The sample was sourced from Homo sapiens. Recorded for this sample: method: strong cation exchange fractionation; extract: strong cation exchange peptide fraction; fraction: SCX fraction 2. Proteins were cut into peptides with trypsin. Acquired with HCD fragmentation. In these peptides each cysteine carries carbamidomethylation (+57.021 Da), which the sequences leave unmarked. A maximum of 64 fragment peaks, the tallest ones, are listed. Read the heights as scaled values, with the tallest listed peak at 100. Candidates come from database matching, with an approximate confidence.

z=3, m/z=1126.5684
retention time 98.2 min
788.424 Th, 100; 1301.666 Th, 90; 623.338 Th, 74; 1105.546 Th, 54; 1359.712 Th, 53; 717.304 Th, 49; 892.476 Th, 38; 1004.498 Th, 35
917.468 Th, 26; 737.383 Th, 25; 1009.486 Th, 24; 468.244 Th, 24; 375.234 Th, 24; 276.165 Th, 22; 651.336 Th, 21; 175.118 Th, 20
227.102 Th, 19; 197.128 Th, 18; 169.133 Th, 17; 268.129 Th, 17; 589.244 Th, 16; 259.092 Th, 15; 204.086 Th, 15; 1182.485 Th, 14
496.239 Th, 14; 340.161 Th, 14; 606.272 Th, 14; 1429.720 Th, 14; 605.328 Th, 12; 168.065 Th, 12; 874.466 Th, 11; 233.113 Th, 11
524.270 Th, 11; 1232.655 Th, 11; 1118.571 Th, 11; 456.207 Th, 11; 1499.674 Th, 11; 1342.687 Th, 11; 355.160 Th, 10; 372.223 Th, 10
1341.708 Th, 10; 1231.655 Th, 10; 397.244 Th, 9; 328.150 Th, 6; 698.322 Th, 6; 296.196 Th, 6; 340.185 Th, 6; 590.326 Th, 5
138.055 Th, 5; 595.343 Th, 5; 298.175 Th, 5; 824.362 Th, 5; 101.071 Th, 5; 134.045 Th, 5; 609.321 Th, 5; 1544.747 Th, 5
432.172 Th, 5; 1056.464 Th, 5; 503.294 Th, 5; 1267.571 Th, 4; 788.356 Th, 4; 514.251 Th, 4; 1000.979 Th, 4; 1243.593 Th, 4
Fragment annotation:
y1 +R 175.12
y2 +T 276.17
y3 +V 375.23
y4 +Q 503.29
y5 +S 590.33
y7 +PT 788.42
y8 +E 917.47
y9 +S 1004.50
y10 +T 1105.55
y12 +PV 1301.67
y12^2+ 651.34
y13 +Q 1429.72
y14 +D 1544.75
y19^2+ 1009.49
b3 +TPE 328.15
b5 +PV 524.27
b6 +V 623.34
b9 +PTA 892.48
b11 +PE 1118.57
b12 +L 1231.66
b13 +Q 1359.71
y19-NH3^2+ 1000.98
b6-H2O 605.33
b9-H2O 874.47
b13-H2O 1341.71
b13-NH3 1342.69
a6 595.34
internal PV-CO 169.13
internal PV 197.13
internal PE 227.10
internal PVV 296.20
internal VPT 298.18
internal PEL 340.19
internal VVPT 397.24
internal STDQ 432.17
internal PELQ 468.24
internal PTAPE 496.24
internal PVTSE 514.25
internal PSTSTD 589.24
internal PTAPEL 609.32
imm(Q) 101.07
b12 isotope 1232.66
Best candidate: TPEPVVPTAPELQPSTSTDQPVTSEPTSQVTR via the M+1 peak
Match probability: 0.90
Alternatives: none close
Modified residues: none
Formula: C144H234N38O55
Protein's organism: Homo sapiens
Measured neutral mass: 3376.683 Da (M+1 peak)
Residues whose order the peaks leave open: T1-E3, P4-V5, P7-A9, P10-E11, P14-T18, P21-V22, P26-T27